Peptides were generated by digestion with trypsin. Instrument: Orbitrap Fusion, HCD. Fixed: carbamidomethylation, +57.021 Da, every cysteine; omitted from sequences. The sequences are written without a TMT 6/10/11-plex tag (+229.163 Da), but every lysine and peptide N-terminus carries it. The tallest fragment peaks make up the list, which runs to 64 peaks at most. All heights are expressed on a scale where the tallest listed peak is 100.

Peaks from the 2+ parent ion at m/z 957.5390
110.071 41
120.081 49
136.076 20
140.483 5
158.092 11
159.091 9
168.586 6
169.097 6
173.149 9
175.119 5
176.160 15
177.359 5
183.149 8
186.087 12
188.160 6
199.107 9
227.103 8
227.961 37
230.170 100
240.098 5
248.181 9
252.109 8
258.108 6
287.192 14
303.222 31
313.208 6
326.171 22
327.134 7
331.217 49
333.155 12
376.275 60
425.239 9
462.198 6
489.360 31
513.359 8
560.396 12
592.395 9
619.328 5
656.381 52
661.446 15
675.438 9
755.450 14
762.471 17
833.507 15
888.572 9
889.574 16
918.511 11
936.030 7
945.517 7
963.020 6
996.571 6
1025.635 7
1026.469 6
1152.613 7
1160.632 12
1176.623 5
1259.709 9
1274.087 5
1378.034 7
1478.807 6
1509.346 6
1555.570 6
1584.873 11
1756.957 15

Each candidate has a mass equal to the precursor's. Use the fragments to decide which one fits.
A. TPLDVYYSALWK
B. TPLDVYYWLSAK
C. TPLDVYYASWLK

C: TPLDVYYASWLK. Matching the b and y ions to the spectrum gives 8 for A, 7 for B and 11 for C.

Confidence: 99%
Peak labels: imm(Y) (136.08), imm(W) (159.09), tag ion (230.17), a1 (303.22), int PLD (326.17), b1 (331.22), y1 (376.28), int PLDV (425.24), y2 (489.36), a3 (513.36), b4 (656.38), y3 (675.44), b5 (755.45), y4 (762.47), y5 (833.51), b6 (918.51), y6 (996.57), b8 (1152.61)